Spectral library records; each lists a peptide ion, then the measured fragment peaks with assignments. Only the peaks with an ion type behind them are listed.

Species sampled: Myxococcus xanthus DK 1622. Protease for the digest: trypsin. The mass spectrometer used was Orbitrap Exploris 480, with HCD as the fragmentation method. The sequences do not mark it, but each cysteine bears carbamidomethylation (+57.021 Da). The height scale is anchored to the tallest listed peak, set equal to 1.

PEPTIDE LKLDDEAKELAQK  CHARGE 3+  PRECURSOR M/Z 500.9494
257.161:0.06 <y2-H2O>
258.143:0.08 <y2-NH3>
275.171:0.05 <y2>
344.145:0.07 <internal-LDD>
346.210:0.08 <y3>
358.723:0.04 <y6^2>
394.237:0.13 <y7^2>
449.756:0.08 <y8-H2O^2>
458.756:0.05 <y8^2>
459.288:0.07 <y4>
463.251:0.19 <y12^3>
473.186:0.04 <internal-LDDE>
516.273:0.11 <y9^2>
573.785:0.20 <y10^2>
588.334:0.18 <y5>
621.322:0.05 <y11-H2O^2>
621.816:0.06 <y11-NH3^2>
630.327:1.00 <y11^2>
694.373:0.29 <y12^2>
785.405:0.05 <b7>
787.463:0.07 <y7>
Posterior probability: 0.99

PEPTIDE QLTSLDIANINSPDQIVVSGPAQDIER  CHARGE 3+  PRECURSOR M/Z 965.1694
304.165:0.05 <y2>
414.718:0.09 <y7^2>
417.249:0.08 <y3>
428.179:0.09 <internal-SPDQ>
454.228:0.06 <internal-PDQI>
486.745:0.06 <y9^2>
543.317:0.07 <b5>
640.341:0.09 <b6-H2O>
641.323:0.10 <b6-NH3>
658.343:0.15 <b6>
753.418:0.08 <b7-H2O>
754.402:0.07 <b7-NH3>
771.425:0.12 <b7>
812.431:0.10 <y15^2>
825.440:0.06 <b8-NH3>
828.423:0.48 <y7>
842.465:0.12 <b8>
868.424:0.06 <y8-NH3>
885.443:0.82 <y8>
959.500:0.06 <precursor-NH3^3>
972.476:1.00 <y9>
1052.565:0.16 <b10-NH3>
1069.588:0.11 <b10>
1071.544:0.69 <y10>
1170.613:0.54 <y11>
1183.642:0.07 <b11>
1253.644:0.13 <b12-NH3>
1270.646:0.27 <b12>
1623.839:0.10 <y15>
Posterior probability: 0.99

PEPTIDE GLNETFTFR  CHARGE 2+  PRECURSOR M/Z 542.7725
285.158:0.12 <b3>
322.190:0.17 <y2>
327.672:0.13 <y5-NH3^2>
423.237:0.29 <y3>
448.719:0.13 <y7-H2O^2>
570.304:0.64 <y4>
654.330:0.25 <y5-NH3>
671.350:1.00 <y5>
800.393:0.50 <y6>
897.411:0.32 <y7-NH3>
914.436:0.88 <y7>
Posterior probability: 0.99